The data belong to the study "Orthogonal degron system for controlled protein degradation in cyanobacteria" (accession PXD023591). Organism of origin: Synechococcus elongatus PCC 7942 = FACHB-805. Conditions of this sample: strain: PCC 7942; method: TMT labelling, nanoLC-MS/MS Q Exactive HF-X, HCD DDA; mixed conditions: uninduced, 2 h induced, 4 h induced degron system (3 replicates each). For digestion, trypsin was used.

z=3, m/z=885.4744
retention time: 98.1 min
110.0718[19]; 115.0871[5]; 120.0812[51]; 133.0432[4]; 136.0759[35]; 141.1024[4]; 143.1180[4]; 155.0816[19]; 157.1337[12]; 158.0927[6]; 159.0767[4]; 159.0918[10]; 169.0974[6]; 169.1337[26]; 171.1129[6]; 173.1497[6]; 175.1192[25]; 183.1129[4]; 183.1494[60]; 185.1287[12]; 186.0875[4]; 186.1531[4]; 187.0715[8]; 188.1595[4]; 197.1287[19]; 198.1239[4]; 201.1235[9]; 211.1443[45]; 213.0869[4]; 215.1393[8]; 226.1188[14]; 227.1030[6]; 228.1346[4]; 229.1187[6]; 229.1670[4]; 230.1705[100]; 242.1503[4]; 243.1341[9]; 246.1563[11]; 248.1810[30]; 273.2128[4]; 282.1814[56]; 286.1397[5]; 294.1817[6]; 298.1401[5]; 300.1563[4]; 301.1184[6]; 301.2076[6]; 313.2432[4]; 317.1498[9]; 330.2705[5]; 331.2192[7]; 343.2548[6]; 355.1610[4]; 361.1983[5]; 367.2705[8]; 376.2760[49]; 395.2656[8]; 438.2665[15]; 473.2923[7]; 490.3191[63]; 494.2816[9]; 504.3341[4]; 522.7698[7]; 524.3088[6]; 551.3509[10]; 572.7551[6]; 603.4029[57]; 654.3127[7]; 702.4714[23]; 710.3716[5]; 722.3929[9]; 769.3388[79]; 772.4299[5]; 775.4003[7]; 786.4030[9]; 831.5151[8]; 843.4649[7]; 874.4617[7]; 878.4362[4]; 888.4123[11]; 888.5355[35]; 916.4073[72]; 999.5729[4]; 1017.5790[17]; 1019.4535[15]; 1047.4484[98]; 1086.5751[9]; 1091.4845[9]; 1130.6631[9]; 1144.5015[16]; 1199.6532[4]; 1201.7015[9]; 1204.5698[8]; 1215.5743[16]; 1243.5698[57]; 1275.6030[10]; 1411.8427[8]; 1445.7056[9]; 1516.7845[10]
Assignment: [TMT6plex]-TYC[Carbamidomethyl]DFMPVPIALEGEVLNK[TMT6plex]
Confidence in the match: firm
Theoretical neutral mass: 2653.3901 Da | Share of listed intensity explained: 74% | Bonds covered: 17 of 18 | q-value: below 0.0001 | Protein: ATP-binding region, ATPase-like (SEM0037, Q79N42) | Protein positions: 195-213 | Protein's organism: Synechococcus elongatus | Observed mass: 2653.401 Da | Residues the ladder does not order: P9-I10
Peak labels: 120.08 -> Imm-F; 133.04 -> Imm-C(cam); 136.08 -> Imm-Y; 157.13 -> int. IA-CO; 159.08 -> int. EG-CO; 169.13 -> int. PV-CO; 183.15 -> int. PI-CO; 185.13 -> int. IA; 187.07 -> int. EG; 197.13 -> int. PV; 201.12 -> int. EV-CO; 211.14 -> int. PI; 215.14 -> int. LE-CO; 228.13 -> int. LN; 229.12 -> int. EV; 230.17 -> tag ion; 243.13 -> int. LE; 282.18 -> int. PIA; 286.14 -> int. GEV; 294.18 -> int. PVP; 300.16 -> int. LEG; 331.22 -> b1; 376.28 -> y1; 395.27 -> int. PIAL; 473.29 -> y2-NH3; 490.32 -> y2; 494.28 -> b2; 524.31 -> int. PIALE; 603.40 -> y3; 654.31 -> b3; 702.47 -> y4; 769.34 -> b4; 775.40 -> y18+++; 831.52 -> y5; 888.41 -> a5; 888.54 -> y6; 916.41 -> b5; 999.57 -> y7-H2O; 1017.58 -> y7; 1019.45 -> a6; 1047.45 -> b6; 1130.66 -> y8; 1144.50 -> b7; 1201.70 -> y9; 1215.57 -> a8; 1243.57 -> b8; 1411.84 -> y11